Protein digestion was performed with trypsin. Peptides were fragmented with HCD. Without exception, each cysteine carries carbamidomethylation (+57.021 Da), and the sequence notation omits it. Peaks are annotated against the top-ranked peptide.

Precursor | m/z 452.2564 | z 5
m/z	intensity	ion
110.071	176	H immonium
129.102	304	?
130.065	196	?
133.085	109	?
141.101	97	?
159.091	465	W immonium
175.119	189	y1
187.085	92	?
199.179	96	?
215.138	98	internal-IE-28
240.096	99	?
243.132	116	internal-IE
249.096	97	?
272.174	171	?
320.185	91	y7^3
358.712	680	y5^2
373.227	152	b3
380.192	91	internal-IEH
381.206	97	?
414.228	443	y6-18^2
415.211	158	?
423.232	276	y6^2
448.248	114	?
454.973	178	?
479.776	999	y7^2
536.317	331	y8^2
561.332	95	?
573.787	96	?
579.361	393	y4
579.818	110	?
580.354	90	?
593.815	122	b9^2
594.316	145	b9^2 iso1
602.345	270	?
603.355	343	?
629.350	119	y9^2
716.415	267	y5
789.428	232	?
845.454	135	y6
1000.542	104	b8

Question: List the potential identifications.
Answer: KMIKEQIEWLIEHKYIR
Certainty: confident, 99%

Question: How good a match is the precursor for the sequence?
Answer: Error +0.1 ppm vs. calculated m/z 452.2563.

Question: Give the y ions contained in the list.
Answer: y1, y4, y5, y6, y7, y8 and y9.

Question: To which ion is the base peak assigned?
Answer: m/z 479.776 is identified as y7^2, representing the last 7 residues (IEHKYIR), charge 2+.

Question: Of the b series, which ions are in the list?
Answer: b3, b8 and b9.